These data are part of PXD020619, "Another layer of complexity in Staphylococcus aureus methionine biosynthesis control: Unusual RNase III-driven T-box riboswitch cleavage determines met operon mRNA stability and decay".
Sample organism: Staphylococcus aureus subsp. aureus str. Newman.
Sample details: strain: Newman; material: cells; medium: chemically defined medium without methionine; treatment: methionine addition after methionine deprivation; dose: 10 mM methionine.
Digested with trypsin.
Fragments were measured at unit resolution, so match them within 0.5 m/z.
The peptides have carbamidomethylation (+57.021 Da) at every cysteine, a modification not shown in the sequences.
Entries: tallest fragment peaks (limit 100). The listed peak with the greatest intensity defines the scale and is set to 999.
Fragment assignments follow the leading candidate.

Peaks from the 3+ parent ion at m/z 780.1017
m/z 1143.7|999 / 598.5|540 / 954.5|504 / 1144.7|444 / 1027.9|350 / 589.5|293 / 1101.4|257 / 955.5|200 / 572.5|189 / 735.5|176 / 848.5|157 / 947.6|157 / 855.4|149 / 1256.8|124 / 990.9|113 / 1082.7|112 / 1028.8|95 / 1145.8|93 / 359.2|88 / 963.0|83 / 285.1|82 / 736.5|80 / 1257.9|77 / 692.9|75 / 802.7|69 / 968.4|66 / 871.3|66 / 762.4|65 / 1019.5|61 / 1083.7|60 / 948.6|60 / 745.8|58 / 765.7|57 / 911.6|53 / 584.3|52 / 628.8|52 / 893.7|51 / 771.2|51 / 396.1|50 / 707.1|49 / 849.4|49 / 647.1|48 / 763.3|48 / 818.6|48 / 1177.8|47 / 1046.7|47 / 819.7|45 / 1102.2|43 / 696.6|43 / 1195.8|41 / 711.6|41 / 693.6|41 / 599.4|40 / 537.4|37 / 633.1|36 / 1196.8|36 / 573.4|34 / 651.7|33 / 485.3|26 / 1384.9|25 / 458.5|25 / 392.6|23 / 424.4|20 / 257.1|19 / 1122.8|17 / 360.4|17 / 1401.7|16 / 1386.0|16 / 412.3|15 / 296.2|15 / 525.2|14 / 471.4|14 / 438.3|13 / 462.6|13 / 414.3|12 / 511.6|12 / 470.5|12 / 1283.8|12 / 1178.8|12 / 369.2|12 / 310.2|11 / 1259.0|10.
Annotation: y10 at 1143.7 | b11(2+) at 598.5 | b9 at 954.5 | y10 13C at 1144.7 | y19(2+) at 1027.9 | b11-H2O(2+) at 589.5 | y20(2+) at 1101.4 | b9 13C at 955.5 | y5 or y10(2+) at 572.5 | y6 at 735.5 | y7 at 848.5 | y8 at 947.6 | b8 at 855.4 | y11 at 1256.8 | b18(2+) at 990.9 | b10 or b20(2+) at 1082.7 | y3 at 359.2 | y18(2+) at 963.0 | b2 at 285.1 | y6 13C at 736.5 | y11 13C at 1257.9 | b15(2+) at 802.7 | y8 13C at 948.6 | y7 13C at 849.4 | b12(2+) at 647.1 | y9 at 1046.7 | b13(2+) at 696.6 | b11 at 1195.8 | b11 13C at 1196.8 | b4 at 485.3 | y12 at 1384.9 | y3 13C at 360.4 | y12 13C at 1386.0
Candidate: HFEAIADAVKLPVVLYNVPSR 99%
Modifications: none; Formula: C109H172N28O29; Error: -0.5 ppm; Intensity explained: 75%; Cleavages seen: 13 of 20; Protein: 4-hydroxy-tetrahydrodipicolinate synthase (dapA, A6QGU6); Species: Staphylococcus aureus; Residues the ladder does not order: I5-A8, Y16-V18, P19-R21